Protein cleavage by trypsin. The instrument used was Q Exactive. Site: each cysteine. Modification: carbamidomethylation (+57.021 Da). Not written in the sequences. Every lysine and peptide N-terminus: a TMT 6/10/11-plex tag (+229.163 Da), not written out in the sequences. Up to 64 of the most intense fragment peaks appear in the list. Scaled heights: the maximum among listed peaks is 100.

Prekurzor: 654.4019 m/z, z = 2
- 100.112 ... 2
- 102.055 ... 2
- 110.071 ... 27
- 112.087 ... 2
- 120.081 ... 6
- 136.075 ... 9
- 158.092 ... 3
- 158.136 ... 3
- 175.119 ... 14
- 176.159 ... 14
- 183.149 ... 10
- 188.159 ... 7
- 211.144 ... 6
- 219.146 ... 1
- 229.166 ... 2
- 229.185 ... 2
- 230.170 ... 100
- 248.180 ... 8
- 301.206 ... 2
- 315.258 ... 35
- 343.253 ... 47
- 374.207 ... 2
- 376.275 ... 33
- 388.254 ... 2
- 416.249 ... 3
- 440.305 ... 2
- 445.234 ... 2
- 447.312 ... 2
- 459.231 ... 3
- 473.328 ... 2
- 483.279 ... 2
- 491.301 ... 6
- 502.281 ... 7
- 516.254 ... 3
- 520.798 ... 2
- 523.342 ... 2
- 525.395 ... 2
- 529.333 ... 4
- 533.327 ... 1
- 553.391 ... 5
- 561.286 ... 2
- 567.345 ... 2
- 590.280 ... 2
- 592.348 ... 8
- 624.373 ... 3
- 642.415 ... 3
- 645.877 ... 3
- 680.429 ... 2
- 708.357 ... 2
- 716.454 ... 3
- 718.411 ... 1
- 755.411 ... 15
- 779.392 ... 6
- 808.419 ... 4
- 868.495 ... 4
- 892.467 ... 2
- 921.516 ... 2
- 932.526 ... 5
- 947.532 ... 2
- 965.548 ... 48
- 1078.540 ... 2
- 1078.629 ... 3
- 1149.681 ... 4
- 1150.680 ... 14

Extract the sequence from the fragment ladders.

Precursor (2+) at m/z 654.4019: neutral mass 1306.789 Da.

We read the y series from the C-terminus, starting from water plus a proton (19.018):
y1 376.275: +357.257 = K(+229.16)
y2 491.301: +115.026 = D
y3 592.348: +101.047 = T
y4 755.411: +163.063 = Y
y5 868.495: +113.084 = L/I
y6 965.548: +97.053 = P
Gap from the last y ion to MH+: 342.25 = L/I with the terminal +229.16

The b ladder begins at 1.007 (a proton) and is read from the N-terminus:
b1 343.253: +342.246 = L/I with the terminal +229.16
b2 440.305: +97.052 = P
b3 553.391: +113.086 = L/I
b4 716.454: +163.063 = Y
b6 932.526: +216.072 = a gap that could be D + T, or E + S
Step from the last b ion to MH+ less water: 357.26 = K(+229.16)

The match is the peptide LPIYTDK. Its calculated mass is 1306.790 Da. Caveat: nothing in these steps tells L from I.

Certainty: high
Assignments: {"376.275": "y1", "491.301": "y2", "592.348": "y3", "755.411": "y4", "868.495": "y5", "965.548": "y6", "483.279": "y6²⁺", "343.253": "b1", "440.305": "b2", "553.391": "b3", "716.454": "b4", "932.526": "b6", "947.532": "y6-H2O", "315.258": "a1", "525.395": "a3", "183.149": "int. PI-CO", "211.144": "int. PI", "374.207": "int. PIY", "590.280": "int. PIYTD", "136.075": "Imm-Y", "230.170": "cleaved tag"}